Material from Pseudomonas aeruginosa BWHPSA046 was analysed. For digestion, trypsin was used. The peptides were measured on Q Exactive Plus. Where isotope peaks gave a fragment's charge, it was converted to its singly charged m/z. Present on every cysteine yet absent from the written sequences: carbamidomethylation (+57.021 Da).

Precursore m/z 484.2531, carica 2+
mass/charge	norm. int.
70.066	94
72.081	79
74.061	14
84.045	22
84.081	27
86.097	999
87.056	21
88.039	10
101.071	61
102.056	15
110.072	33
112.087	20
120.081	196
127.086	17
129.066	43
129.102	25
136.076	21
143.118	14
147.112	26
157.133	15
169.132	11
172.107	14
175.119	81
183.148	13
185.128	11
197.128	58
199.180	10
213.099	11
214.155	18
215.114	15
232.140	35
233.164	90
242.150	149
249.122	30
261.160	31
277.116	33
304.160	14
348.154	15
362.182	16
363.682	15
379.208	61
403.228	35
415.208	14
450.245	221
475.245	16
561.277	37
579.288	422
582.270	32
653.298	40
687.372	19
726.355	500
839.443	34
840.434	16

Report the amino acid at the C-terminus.
R = arginine.

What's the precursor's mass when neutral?
966.492 Da, which is the difference m/z − 1.00728 multiplied by 2.

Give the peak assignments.
175.119	y1
232.140	y2
379.208	y3
450.245	y4
579.288	y5
726.355	y6
363.682	y6++
839.443	y7
129.066	b2
242.150	b3
215.114	y2-NH3
362.182	y3-NH3
561.277	y5-H2O
101.071	a2
214.155	a3
475.245	parent-H2O++
157.133	internal AL-CO
185.128	internal AL
233.164	internal LF-CO
249.122	internal FE-CO
261.160	internal LF
277.116	internal FE
348.154	internal FEA
84.045	immonium E-H2O
86.097	immonium L/I
102.056	immonium E
112.087	immonium R-NH3
120.081	immonium F

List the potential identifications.
GALFEAFGR, probability 99%

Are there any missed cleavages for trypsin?
Count: 0.

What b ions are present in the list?
b2 and b3.